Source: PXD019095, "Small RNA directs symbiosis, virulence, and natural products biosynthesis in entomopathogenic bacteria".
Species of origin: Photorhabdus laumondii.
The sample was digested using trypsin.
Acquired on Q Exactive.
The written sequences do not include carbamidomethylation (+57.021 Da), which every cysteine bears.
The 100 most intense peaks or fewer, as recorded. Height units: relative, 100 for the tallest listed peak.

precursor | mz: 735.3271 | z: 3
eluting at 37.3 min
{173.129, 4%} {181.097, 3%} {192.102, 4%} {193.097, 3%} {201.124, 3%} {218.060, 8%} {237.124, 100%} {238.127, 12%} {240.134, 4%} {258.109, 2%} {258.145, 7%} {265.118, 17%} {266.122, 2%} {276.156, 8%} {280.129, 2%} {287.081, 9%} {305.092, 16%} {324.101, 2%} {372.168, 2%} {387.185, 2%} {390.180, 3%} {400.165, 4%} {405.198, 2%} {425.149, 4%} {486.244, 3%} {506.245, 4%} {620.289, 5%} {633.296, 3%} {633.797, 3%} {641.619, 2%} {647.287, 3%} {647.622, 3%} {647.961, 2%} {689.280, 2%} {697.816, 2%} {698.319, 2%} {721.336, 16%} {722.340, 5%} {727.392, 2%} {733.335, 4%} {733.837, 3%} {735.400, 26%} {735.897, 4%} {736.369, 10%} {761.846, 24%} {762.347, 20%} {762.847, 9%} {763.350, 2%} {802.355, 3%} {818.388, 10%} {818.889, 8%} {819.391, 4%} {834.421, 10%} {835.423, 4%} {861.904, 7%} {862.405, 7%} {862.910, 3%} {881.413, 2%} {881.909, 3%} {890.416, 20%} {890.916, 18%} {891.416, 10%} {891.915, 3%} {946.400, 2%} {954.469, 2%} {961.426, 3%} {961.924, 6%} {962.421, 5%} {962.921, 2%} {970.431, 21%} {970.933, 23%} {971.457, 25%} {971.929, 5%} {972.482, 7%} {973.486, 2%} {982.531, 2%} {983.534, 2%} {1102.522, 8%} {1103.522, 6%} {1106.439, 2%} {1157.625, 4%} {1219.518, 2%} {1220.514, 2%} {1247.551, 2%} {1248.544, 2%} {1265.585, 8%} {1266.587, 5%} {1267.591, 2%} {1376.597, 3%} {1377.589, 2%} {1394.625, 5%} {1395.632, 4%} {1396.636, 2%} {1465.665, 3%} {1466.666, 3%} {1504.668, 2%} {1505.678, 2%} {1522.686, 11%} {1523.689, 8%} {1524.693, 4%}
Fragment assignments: 276.16: y2; 405.20: y3; 506.25: y4; 620.29: y5; 721.34: y6; 834.42: y7; 486.24: y8++; 1102.52: y9; 1265.59: y10; 633.30: y10++; 1394.63: y11; 697.82: y11++; 1465.67: y12; 733.34: y12++; 1522.69: y13; 761.85: y13++; 818.39: y14++; 861.90: y15++; 890.42: y16++; 970.43: y17++; 647.29: y17+++; 265.12: b2; 425.15: b3; 258.15: y2-H2O; 387.19: y3-H2O; 1504.67: y13-H2O; 881.41: y16-H2O++; 961.43: y17-H2O++; 961.92: y17-NH3++; 237.12: a2; 173.13: internal-SI-CO; 201.12: internal-SI; 218.06: internal-CG; 258.11: internal-GAE; 287.08: internal-CGS-H2O; 305.09: internal-CGS; 324.10: internal-YC; 238.13: a2 iso1; 266.12: b2 iso1; 633.80: y10++ iso1; 647.62: y17+++ iso1; 647.96: y17+++ iso2; 698.32: y11++ iso1; 722.34: y6 iso1; 733.84: y12++ iso1; 762.35: y13++ iso1; 762.85: y13++ iso2; 763.35: y13++ iso3; 818.89: y14++ iso1; 819.39: y14++ iso2; 835.42: y7 iso1; 862.41: y15++ iso1; 862.91: y15++ iso2; 881.91: y16-H2O++ iso1; 890.92: y16++ iso1; 891.42: y16++ iso2; 891.92: y16++ iso3; 962.42: y17-NH3++ iso1; 962.92: y17-NH3++ iso2; 970.93: y17++ iso1; 1103.52: y9 iso1; 1266.59: y10 iso1; 1267.59: y10 iso2; 1395.63: y11 iso1; 1396.64: y11 iso2; 1466.67: y12 iso1; 1505.68: y13-H2O iso1; 1523.69: y13 iso1; 1524.69: y13 iso2
Best match: TYCGSIGAEYMHITNTEEK, very high
Calculated monoisotopic mass: 2202.9562 Da | Error: +1.5 ppm | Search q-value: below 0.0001 | Protein's organism: Photorhabdus laumondii | Precursor neutral mass: 2202.959 Da